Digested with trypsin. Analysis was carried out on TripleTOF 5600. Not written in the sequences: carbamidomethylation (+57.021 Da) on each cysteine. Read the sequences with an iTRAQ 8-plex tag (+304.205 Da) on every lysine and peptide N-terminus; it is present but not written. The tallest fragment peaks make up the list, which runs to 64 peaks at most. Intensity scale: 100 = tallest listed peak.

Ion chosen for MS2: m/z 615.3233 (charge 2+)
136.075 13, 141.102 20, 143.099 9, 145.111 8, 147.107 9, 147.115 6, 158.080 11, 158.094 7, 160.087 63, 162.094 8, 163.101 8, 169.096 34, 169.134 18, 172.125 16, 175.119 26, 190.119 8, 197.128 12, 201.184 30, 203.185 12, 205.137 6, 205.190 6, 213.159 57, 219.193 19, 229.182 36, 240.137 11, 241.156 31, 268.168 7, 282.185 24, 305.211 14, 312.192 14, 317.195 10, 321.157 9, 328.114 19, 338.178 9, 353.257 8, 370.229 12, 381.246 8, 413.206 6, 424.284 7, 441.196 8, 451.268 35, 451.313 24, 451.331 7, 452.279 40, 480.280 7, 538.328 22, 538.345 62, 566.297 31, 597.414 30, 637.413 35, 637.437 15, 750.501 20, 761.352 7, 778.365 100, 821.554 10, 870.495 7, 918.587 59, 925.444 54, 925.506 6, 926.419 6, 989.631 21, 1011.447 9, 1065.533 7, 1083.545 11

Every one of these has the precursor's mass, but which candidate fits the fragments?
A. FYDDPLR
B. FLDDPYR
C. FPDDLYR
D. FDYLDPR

Candidate C, FPDDLYR.

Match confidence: 99%
Assigned peaks: 175.119 = y1 | 338.178 = y2 | 451.268 = y3 | 566.297 = y4 | 778.365 = y6 | 452.279 = b1 | 158.094 = y1-NH3 | 321.157 = y2-NH3 | 761.352 = y6-NH3 | 424.284 = a1 | 328.114 = internal PDD | 441.196 = internal PDDL | 136.075 = imm. Y | 305.211 = intact tag